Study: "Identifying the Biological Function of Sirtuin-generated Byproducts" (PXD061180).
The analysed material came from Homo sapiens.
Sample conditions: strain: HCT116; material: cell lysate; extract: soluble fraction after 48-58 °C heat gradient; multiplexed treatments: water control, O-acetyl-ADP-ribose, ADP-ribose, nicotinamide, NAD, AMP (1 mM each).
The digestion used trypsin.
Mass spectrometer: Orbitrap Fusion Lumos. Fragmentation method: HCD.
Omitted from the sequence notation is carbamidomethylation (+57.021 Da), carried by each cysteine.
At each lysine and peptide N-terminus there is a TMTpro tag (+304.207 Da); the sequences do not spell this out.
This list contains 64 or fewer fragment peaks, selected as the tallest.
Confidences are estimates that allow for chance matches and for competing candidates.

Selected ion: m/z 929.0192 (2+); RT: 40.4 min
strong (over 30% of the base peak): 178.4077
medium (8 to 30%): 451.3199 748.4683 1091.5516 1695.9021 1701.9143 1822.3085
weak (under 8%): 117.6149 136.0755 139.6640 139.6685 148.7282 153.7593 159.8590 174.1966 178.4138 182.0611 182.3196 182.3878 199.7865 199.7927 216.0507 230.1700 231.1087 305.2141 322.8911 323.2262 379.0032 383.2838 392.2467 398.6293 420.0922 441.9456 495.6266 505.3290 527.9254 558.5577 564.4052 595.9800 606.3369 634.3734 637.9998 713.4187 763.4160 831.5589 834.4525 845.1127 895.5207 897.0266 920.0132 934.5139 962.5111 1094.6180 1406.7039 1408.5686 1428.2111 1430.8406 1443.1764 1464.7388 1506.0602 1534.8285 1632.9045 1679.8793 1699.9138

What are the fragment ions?
451.3199: y1; 564.4052: y2; 895.5207: y4; 1094.6180: y6; 392.2467: b1; 505.3290: b2; 634.3734: b3; 763.4160: b4; 834.4525: b5; 962.5111: b6; 1091.5516: b7; 1406.7039: b9; 748.4683: y3-H2O; 934.5139: a6; 920.0132: parent-H2O(2+); 305.2141: cleaved tag

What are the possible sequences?
SLEEAQEW(ox)LK
Match probability: 0.90

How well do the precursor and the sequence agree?
Error +3.3 ppm vs. calculated m/z 929.0161.